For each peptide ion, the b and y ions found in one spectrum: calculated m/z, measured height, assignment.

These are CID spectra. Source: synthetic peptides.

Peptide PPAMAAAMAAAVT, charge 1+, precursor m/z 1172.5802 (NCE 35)
397.190	3	b4
432.245	1	y5
468.228	5	b5
539.265	7	b6
563.286	1	y6
610.302	9	b7
634.323	1	y7
741.342	10	b8
776.397	1	y9
812.379	18	b9
883.416	31	b10
907.438	1	y10
954.454	54	b11
978.475	1	y11
1053.522	100	b12
1075.527	1	y12

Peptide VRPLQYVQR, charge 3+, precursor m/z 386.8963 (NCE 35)
152.092	1	y2++
175.119	1	y1
201.627	3	y3++
233.660	1	b4++
256.177	4	b2
283.158	24	y4++
297.690	100	b5++
303.178	17	y2
347.188	2	y5++
353.230	1	b3
379.221	20	b6++
402.246	19	y3
428.756	16	b7++
452.256	5	y7++
466.314	5	b4
492.785	1	b8++
530.307	1	y8++
565.309	55	y4
594.372	12	b5
693.368	1	y5
757.436	4	b6
856.504	1	b7

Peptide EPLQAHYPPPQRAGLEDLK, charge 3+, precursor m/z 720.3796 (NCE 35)
260.197	76	y2
309.179	1	y5++
340.187	2	b3
373.208	1	y7++
375.224	8	y3
420.206	1	b7++
451.259	3	y8++
468.245	1	b4
504.266	1	y4
515.288	1	y9++
539.282	2	b5
612.341	11	y11++
617.350	1	y5
660.867	71	y12++
674.372	3	y6
676.341	6	b6
707.865	3	b12++
742.399	40	y13++
743.383	10	b13++
745.409	3	y7
771.894	1	b14++
810.928	36	y14++
828.436	1	b15++
839.405	13	b7
846.447	21	y15++
892.958	3	b16++
901.510	3	y8
910.476	13	y16++
936.457	1	b8
950.471	100	b17++
967.018	3	y17++
1007.013	19	b18++
1029.569	1	y9
1033.510	1	b9
1126.621	2	y10
1130.563	1	b10
1223.674	1	y11
1320.727	2	y12
1483.790	1	y13

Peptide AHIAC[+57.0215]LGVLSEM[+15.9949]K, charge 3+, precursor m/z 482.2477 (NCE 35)
147.113	1	y1
197.116	1	b4++
209.103	1	b2
212.099	1	y3++
255.615	1	y4++
277.131	2	b5++
294.148	4	y2
312.157	37	y5++
322.187	1	b3
333.673	7	b6++
362.184	23	b7++
390.202	10	y7++
393.224	1	b4
411.718	100	b8++
423.191	15	y3
446.744	3	y8++
468.260	63	b9++
510.223	80	y4
511.776	28	b10++
526.759	1	y9++
553.255	7	b5
576.298	9	b11++
618.820	1	y11++
623.307	73	y5
649.815	7	b12++
666.339	9	b6
687.349	1	y12++
722.375	10	y6
723.361	32	b7
779.397	9	y7
822.429	36	b8
892.481	1	y8
935.513	1	b9
1022.545	1	b10

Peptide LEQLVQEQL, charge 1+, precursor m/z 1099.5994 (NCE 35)
371.193	8	b3
389.203	2	y3
484.277	8	b4
517.262	26	y4
583.345	38	b5
616.330	8	y5
711.404	32	b6
729.414	9	y6
840.446	90	b7
857.473	22	y7
968.505	100	b8
986.515	14	y8

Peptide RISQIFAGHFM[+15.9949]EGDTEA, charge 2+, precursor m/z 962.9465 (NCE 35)
270.192	1	b2
320.145	1	y3
357.224	1	b3
437.251	1	b8++
485.283	8	b4
492.194	4	y5
505.780	5	b9++
526.703	1	y9++
555.214	1	y10++
579.314	6	b10++
598.367	25	b5
621.236	6	y6
652.832	14	b11++
664.267	1	y12++
717.353	32	b12++
745.436	38	b6
745.864	38	b13++
768.272	8	y7
784.838	2	y14++
803.378	100	b14++
816.473	46	b7
828.354	3	y15++
853.901	20	b15++
873.494	29	b8
884.896	1	y16++
915.340	14	y8
918.423	95	b16++
1010.553	48	b9
1052.399	12	y9
1109.420	22	y10
1157.621	32	b10
1180.458	17	y11
1304.657	11	b11
1327.526	19	y12
1433.699	4	b12
1440.610	4	y13
1490.721	1	b13
1568.669	1	y14
1605.748	2	b14
1655.701	3	y15
1706.796	1	b15
1768.785	1	y16

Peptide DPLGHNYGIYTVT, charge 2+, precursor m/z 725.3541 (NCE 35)
213.087	1	b2
219.134	3	y2
320.182	3	y3
326.171	1	b3
383.193	1	b4
399.182	1	b7++
483.245	25	y4
484.235	4	b9++
520.251	1	b5
534.261	3	y9++
562.772	1	y10++
565.767	10	b10++
596.329	1	y5
616.291	76	b11++
619.314	1	y11++
634.294	7	b6
653.350	1	y6
665.825	100	b12++
667.841	3	y12++
797.358	5	b7
816.414	1	y7
854.379	3	b8
930.457	1	y8
967.463	71	b9
1067.516	1	y9
1124.537	1	y10
1130.526	27	b10
1231.574	17	b11
1237.621	1	y11
1330.643	1	b12

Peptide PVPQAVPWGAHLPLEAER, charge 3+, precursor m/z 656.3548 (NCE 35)
197.128	2	b2
294.181	1	b3
304.162	1	y2
309.166	1	y5++
357.693	1	y6++
375.199	1	y3
414.235	1	y7++
422.240	1	b4
482.764	1	y8++
493.277	1	b5
504.241	1	y4
546.793	1	y10++
570.801	1	b11++
617.325	1	y5
627.343	4	b12++
639.833	1	y11++
675.870	1	b13++
688.359	5	y12++
689.398	6	b7
714.378	9	y6
732.411	1	b14++
737.894	4	y13++
773.412	10	y14++
796.933	1	b15++
827.462	2	y7
832.451	1	b16++
837.442	2	y15++
875.477	1	b8
885.968	100	y16++
896.973	1	b17++
932.499	1	b9
935.502	1	y17++
964.521	1	y8
1003.536	1	b10
1035.558	1	y9
1092.580	1	y10
1140.595	1	b11
1253.679	1	b12
1278.659	1	y11
1375.712	1	y12
1474.780	1	y13

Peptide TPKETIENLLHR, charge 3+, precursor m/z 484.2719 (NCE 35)
156.593	4	y2++
164.105	1	b3++
175.119	26	y1
199.108	19	b2
213.135	10	y3++
269.677	9	y4++
279.150	5	b5++
312.178	46	y2
326.698	31	y5++
391.219	32	y6++
400.213	18	b7++
425.262	100	y3
456.245	68	b4
457.235	52	b8++
498.285	10	y8++
513.777	22	b9++
538.346	35	y4
557.293	23	b5
562.807	28	y9++
570.319	15	b10++
626.854	43	y10++
638.848	19	b11++
652.389	55	y5
670.377	31	b6
675.380	27	y11++
781.432	28	y6
799.420	16	b7
913.463	18	b8
995.563	1	y8
1026.547	4	b9
1124.606	1	y9
1139.631	1	b10

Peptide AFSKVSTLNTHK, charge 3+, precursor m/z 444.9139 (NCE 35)
142.589	1	y2++
147.113	2	y1
193.113	1	y3++
219.113	14	b2
250.135	2	y4++
267.158	1	b5++
284.172	1	y2
306.677	5	y5++
310.674	1	b6++
357.201	3	y6++
385.219	5	y3
400.717	5	y7++
417.740	1	b8++
434.240	1	b4
450.251	1	y8++
499.262	27	y4
514.298	4	y9++
525.285	1	b10++
533.308	1	b5
557.814	100	y10++
593.814	7	b11++
612.346	7	y5
620.340	2	b6
631.349	29	y11++
713.394	3	y6
721.388	8	b7
800.426	5	y7
834.472	1	b8
899.495	5	y8
948.515	1	b9
1049.563	1	b10

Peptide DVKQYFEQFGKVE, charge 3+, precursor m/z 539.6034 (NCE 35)
188.116	1	y3++
215.103	10	b2
236.132	1	b4++
247.129	7	y2
290.160	7	y5++
343.198	3	b3
354.190	14	y6++
375.224	4	y3
391.198	7	b6++
418.711	10	y7++
432.245	84	y4
455.719	30	b7++
471.256	3	b4
492.245	13	y8++
519.748	40	b8++
573.777	4	y9++
579.314	93	y5
593.282	40	b9++
621.793	3	b10++
634.320	15	b5
637.806	5	y10++
685.841	13	b11++
701.854	35	y11++
707.372	28	y6
735.375	100	b12++
751.388	1	y12++
781.388	18	b6
836.415	8	y7
910.430	19	b7
983.483	1	y8
1038.489	7	b8
1146.547	1	y9
1185.557	1	b9
1242.579	1	b10
1274.605	1	y10
1370.674	1	b11